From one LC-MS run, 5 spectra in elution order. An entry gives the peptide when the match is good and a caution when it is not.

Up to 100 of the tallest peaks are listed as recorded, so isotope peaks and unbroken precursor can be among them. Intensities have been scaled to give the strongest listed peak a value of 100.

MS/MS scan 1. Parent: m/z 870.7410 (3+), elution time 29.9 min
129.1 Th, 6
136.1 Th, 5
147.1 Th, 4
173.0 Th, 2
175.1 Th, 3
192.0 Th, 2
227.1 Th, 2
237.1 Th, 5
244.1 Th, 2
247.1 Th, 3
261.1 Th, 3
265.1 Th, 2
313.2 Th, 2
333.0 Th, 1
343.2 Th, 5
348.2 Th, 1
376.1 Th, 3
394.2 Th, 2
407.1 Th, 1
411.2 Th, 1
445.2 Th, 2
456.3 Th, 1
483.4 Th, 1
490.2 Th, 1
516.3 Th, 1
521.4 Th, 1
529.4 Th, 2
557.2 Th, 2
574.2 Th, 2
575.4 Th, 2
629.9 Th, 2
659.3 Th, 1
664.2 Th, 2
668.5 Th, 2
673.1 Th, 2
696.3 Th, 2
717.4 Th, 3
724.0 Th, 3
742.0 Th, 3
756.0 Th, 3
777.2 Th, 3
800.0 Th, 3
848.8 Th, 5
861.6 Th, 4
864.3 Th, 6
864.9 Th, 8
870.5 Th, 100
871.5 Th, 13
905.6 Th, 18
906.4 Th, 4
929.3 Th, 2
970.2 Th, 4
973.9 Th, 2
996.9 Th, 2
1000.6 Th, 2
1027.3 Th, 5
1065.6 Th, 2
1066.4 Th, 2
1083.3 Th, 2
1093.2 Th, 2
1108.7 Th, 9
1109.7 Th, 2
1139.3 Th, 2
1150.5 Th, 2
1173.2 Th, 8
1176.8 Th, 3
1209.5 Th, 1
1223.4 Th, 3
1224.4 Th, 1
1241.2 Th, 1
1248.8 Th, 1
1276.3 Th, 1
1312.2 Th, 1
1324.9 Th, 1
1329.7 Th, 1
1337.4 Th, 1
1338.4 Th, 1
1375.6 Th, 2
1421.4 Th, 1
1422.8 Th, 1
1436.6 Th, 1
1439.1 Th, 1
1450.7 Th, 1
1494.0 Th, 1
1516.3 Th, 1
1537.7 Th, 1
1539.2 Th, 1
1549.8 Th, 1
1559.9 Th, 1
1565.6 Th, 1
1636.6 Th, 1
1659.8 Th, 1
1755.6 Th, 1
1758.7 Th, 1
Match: YTEYNEPHESRTNSDIVEALNK as its M+1 isotope
Match confidence: 0.95
Annotation: 147.1 y1, 261.1 y2, 445.2 y4, 574.2 y5, 673.1 y6, 724.0 y13++, 905.6 y16++, 970.2 y17++, 1027.3 y18++, 1108.7 y19++, 1173.2 y20++, 265.1 b2, 394.2 b3, 557.2 b4, 1083.3 b18++, 129.1 y1-H2O, 244.1 y2-NH3, 247.1 b2-H2O, 376.1 b3-H2O, 237.1 a2, 864.3 parent-H2O+++, 136.1 imm. Y

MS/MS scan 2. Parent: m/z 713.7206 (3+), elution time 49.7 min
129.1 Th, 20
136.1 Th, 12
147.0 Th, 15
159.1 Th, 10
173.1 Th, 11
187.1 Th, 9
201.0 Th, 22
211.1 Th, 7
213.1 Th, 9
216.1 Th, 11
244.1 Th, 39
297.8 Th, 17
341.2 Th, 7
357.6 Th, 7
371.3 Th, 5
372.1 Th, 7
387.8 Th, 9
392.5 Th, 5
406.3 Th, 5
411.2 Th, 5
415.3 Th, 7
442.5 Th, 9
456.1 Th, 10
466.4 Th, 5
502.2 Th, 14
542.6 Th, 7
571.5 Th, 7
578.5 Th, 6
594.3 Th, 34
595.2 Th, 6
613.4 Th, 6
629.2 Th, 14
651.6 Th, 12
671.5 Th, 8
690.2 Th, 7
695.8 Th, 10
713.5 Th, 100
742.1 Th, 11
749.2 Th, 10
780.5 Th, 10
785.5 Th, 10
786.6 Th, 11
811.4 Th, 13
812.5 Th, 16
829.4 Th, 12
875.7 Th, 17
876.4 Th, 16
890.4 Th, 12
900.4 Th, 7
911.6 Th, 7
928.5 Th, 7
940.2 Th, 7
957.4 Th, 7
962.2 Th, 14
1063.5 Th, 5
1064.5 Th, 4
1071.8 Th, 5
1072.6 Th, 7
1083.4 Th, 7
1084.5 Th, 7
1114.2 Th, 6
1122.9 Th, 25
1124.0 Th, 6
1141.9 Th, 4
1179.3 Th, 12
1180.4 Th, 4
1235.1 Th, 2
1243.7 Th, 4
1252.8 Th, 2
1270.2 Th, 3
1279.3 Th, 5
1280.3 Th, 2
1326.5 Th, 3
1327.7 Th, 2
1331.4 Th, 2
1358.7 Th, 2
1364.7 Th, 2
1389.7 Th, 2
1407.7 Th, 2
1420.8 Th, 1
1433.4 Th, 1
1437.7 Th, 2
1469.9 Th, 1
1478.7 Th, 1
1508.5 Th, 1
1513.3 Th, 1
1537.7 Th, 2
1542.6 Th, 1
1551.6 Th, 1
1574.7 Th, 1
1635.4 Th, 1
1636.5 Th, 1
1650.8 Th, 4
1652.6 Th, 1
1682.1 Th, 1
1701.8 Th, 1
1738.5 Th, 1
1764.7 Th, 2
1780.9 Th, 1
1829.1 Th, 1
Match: SQGDPKDRLSGPLAVEEVLK as its M+1 isotope
Match confidence: 0.90
Annotation: 147.0 y1, 900.4 y8, 875.7 y16++, 962.2 y18++, 216.1 b2, 613.4 b6, 1084.5 b10, 1650.8 b16, 890.4 b17++, 594.3 b17+++, 940.2 b18++, 129.1 y1-H2O, 341.2 y3-H2O

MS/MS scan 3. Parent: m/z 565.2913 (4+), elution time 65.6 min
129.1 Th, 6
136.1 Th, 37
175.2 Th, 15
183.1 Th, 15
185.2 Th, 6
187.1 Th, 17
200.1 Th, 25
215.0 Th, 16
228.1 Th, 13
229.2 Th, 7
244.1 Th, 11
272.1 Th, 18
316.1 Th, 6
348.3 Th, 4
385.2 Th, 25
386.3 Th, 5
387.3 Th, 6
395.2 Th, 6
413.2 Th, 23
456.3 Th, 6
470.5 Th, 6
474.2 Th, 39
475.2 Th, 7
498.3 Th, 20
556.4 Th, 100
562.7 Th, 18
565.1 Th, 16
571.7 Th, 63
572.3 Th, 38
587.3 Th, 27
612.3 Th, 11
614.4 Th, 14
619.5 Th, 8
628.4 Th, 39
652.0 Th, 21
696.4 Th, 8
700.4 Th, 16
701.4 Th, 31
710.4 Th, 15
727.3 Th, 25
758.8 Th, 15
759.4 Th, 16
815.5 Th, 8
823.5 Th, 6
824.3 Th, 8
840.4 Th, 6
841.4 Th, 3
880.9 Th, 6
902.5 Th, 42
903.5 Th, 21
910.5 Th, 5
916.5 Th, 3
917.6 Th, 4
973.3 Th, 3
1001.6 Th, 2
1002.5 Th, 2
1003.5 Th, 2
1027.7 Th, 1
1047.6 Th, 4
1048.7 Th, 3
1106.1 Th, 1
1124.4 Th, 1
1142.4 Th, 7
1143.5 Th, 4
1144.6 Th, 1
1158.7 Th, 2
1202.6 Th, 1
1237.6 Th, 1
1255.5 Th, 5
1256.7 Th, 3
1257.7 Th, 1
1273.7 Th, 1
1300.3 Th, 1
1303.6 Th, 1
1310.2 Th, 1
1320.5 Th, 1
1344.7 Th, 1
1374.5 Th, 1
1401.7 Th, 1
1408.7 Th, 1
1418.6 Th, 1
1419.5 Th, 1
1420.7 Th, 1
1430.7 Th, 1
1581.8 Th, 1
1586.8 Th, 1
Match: ESRDHTTLSDIYLN[Deamidated]NIIPR
Match confidence: 0.75
Also possible: ESRDHTTLSDIYLNN[Deamidated]IIPR (prob. 0.25)
Annotation (top candidate): 175.2 y1, 272.1 y2, 385.2 y3, 498.3 y4, 612.3 y5, 727.3 y6, 840.4 y7, 187.1 b3++, 1142.4 b10, 571.7 b10++, 1255.5 b11, 628.4 b11++, 1418.6 b12, 824.3 b14++, 880.9 b15++, 562.7 b10-H2O++, 136.1 imm. Y, 386.3 y3 isotope, 841.4 y7 isotope, 1143.5 b10 isotope, 1419.5 b12 isotope

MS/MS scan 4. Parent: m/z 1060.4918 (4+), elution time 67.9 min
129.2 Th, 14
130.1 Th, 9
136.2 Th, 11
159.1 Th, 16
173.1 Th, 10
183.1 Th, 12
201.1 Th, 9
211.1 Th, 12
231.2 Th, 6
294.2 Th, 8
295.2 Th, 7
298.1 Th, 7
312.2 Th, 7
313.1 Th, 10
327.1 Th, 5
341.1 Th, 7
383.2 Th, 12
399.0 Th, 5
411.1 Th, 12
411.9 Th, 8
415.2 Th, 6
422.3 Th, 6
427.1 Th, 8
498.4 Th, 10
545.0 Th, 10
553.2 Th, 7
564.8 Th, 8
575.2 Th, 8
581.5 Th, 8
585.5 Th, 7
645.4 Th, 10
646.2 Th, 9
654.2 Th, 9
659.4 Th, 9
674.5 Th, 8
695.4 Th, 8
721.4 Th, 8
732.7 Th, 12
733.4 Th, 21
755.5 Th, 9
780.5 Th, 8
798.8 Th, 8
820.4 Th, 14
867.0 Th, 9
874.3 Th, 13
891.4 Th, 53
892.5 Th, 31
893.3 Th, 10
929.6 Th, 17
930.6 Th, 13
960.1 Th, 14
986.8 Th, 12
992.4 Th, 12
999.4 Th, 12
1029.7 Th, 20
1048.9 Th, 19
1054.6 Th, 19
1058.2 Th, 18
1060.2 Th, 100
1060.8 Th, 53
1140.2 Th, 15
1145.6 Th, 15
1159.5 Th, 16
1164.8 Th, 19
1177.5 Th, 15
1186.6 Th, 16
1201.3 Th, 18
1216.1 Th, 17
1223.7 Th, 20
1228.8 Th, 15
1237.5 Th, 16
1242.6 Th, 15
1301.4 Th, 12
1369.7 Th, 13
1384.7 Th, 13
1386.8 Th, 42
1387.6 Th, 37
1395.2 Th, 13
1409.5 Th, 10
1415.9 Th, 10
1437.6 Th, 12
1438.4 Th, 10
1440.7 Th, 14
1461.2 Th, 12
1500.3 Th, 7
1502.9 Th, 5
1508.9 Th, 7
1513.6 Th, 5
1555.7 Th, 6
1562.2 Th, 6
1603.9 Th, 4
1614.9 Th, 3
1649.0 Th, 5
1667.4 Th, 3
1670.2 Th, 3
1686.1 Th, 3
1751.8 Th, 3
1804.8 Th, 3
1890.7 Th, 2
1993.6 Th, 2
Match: RGQYESVAPSQNFPDSSATDTHQFILAETESSTTMQFK as its M+3 isotope
Match confidence: 0.45
Also possible: RGQYESVAPSQN[Deamidated]FPDSSATDTHQFILAETESSTTMQFK as its M+2 isotope (prob. 0.35); RGQYESVAPSQ[Deamidated]NFPDSSATDTHQFILAETESSTTMQFK as its M+2 isotope (prob. 0.10); RGQYESVAPSQNFPDSSATDTHQ[Deamidated]FILAETESSTTMQFK as its M+2 isotope (prob. 0.05)
Annotation (top candidate): 294.2 y2, 422.3 y3, 553.2 y4, 654.2 y5, 755.5 y6, 929.6 y8, 1058.2 y9, 1159.5 y10, 867.0 y15++, 999.4 y17++, 1237.5 y22++, 1386.8 y25++, 1054.6 y28+++, 721.4 b6, 820.4 b7, 891.4 b8, 659.4 b12++, 960.1 b26+++, 874.3 b8-NH3, 129.2 a1 or y1-H2O, 732.7 b13++ or y19-H2O+++, 1228.8 b34+++ or y22-NH3++, 136.2 imm. Y, 892.5 b8 isotope, 930.6 y8 isotope

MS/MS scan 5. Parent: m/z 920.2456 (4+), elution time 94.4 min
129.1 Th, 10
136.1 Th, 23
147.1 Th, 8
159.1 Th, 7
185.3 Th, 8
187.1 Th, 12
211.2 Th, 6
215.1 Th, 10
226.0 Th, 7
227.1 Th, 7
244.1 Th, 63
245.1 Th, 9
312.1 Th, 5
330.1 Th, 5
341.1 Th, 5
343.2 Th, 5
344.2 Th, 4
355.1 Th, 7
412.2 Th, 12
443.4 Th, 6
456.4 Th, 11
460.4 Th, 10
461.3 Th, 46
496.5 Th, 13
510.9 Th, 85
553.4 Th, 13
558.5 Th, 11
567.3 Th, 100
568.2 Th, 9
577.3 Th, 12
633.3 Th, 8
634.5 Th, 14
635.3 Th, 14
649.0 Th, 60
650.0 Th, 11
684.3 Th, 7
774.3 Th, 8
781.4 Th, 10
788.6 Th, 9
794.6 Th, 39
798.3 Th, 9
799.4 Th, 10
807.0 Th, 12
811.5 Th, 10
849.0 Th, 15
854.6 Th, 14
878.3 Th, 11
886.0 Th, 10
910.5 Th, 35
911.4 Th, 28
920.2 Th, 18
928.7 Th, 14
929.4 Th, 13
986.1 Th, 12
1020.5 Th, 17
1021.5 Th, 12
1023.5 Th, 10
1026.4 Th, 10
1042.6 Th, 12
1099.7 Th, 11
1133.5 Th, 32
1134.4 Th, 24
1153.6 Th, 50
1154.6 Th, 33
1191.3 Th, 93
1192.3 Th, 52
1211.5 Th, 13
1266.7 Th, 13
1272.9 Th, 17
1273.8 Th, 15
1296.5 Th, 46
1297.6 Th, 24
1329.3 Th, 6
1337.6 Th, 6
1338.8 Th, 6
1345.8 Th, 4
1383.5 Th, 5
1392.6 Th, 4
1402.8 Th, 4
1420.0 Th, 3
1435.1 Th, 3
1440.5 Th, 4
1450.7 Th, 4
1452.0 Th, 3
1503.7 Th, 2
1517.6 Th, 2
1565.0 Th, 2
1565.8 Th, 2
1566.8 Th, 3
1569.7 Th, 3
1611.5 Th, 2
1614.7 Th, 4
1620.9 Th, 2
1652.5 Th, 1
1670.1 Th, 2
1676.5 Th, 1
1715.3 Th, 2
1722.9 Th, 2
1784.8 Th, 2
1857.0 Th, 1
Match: TLSHRNPDVLYPSLNIGSFDLAIPEKIDDLVPK as its M+1 isotope
Match confidence: 0.90
Annotation: 147.1 y1, 244.1 y2, 343.2 y3, 456.4 y4, 799.4 y7, 1153.6 y10, 1266.7 y11, 1337.6 y12, 1450.7 y13, 1565.8 y14, 1857.0 y17, 928.7 y17++, 1042.6 y19++, 1191.3 y22++, 794.6 y22+++, 1272.9 y23++, 849.0 y23+++, 1329.3 y24++, 215.1 b2, 355.1 b6++, 461.3 b8++, 1020.5 b9, 510.9 b9++, 1133.5 b10, 567.3 b10++, 1296.5 b11, 649.0 b11++, 854.6 b15++, 129.1 y1-H2O, 226.0 y2-H2O, 227.1 y2-NH3, 553.4 y5-H2O, 781.4 y7-H2O, 187.1 a2, 577.3 b5-H2O or y10++, 136.1 imm. Y, 1021.5 b9 isotope, 1134.4 b10 isotope, 1154.6 y10 isotope, 1297.6 b11 isotope

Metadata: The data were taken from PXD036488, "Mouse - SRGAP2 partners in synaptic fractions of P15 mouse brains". The sample was obtained from Mus musculus. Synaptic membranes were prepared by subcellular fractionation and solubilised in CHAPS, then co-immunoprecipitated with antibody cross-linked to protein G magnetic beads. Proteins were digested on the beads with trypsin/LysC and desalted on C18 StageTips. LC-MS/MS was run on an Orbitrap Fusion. Sample details: strain: Swiss; material: brain synaptic membrane fraction; time: postnatal day 15; extract: co-immunoprecipitation, on-bead tryptic digest. enzyme=trypsin. Setup: Orbitrap Fusion, HCD. Fragments were measured at unit resolution, so match them within 0.5 m/z.